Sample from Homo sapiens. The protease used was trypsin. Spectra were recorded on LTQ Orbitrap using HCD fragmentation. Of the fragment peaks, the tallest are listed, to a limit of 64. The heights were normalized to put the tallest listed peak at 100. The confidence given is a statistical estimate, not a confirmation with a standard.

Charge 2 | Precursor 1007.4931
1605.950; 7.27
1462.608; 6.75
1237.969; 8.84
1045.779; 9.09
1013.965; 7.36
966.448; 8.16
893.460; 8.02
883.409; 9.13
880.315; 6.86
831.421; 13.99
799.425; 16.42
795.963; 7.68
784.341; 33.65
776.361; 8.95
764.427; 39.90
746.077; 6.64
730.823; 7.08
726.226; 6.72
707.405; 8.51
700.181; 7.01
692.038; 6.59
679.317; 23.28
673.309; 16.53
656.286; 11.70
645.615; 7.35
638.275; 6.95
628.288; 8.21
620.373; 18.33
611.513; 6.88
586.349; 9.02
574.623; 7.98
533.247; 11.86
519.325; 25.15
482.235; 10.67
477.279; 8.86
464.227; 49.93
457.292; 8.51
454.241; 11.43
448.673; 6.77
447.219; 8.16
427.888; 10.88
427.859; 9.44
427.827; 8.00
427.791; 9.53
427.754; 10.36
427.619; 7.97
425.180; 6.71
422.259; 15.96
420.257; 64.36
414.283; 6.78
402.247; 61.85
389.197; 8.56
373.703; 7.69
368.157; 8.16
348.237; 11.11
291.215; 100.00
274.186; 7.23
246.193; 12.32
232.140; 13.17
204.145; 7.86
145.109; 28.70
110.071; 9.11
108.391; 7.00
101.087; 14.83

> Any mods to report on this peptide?
Yes, this peptide carries an iTRAQ 4-plex tag on the N-terminus, propionamide on C4 and an iTRAQ 4-plex tag on K15.

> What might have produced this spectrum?
(+144.10)-SYSC(+71.04)QVTHEGSTVEK(+144.10)
Assignment confidence: 90%

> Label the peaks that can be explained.
imm H at 110.071; cleaved tag at 145.109; a1+ at 204.145; b1+ at 232.140; y1-NH3+ at 274.186; y1+ at 291.215; int(THE) at 368.157; y2-H2O+ at 402.247; y2+ at 420.257; int(THEG) at 425.180; a3+ at 454.241; b3-H2O+ at 464.227; b3+ at 482.235; y3+ at 519.325; y4+ at 620.373; a4+ at 628.288; b4-H2O+ at 638.275; b4+ at 656.286; y5+ at 707.405; y6+ at 764.427; b5+ at 784.341; b6+ at 883.409; y7+ at 893.460; b7-H2O+ at 966.448

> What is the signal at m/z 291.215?
The ion y1+ gives the peak at m/z 291.215; it corresponds to the last residue (K), charge 1+.

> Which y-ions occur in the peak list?
y1, y2, y3, y4, y5, y6 and y7.

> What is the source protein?
Immunoglobulin lambda-1 light chain (P0DOX8), residues 194 to 208 (shared; other genes: 5).